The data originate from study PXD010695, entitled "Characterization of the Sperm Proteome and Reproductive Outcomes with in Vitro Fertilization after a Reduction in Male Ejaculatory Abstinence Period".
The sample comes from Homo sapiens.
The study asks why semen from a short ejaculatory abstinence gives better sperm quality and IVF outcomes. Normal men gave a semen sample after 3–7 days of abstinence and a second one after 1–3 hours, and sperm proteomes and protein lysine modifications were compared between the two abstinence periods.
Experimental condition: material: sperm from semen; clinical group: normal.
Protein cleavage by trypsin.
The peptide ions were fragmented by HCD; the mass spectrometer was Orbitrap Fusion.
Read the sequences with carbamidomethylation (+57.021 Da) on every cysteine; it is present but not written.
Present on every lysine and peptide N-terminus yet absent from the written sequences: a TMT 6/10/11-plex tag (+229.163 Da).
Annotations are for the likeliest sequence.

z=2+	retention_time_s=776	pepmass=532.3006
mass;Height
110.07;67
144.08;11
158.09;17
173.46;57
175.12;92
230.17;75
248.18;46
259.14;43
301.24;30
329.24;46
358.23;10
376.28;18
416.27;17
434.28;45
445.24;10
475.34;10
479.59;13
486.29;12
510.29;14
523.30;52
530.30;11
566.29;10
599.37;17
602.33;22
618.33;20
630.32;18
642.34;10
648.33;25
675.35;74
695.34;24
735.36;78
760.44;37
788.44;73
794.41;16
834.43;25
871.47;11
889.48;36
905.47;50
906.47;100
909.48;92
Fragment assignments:
158.09 → y1-NH3
175.12 → y1
230.17 → cleaved tag
259.14 → y2-NH3
301.24 → a1
329.24 → b1
416.27 → b2
523.30 → precursor-H2O++
618.33 → b4
630.32 → y6-H2O
648.33 → y6
675.35 → b5
735.36 → y7
760.44 → a6
788.44 → b6
871.47 → b7-H2O
889.48 → b7
Hits:
#1 VSN[Deamidated]SGITR, probability 75%
Precursor neutral mass: 1062.587 Da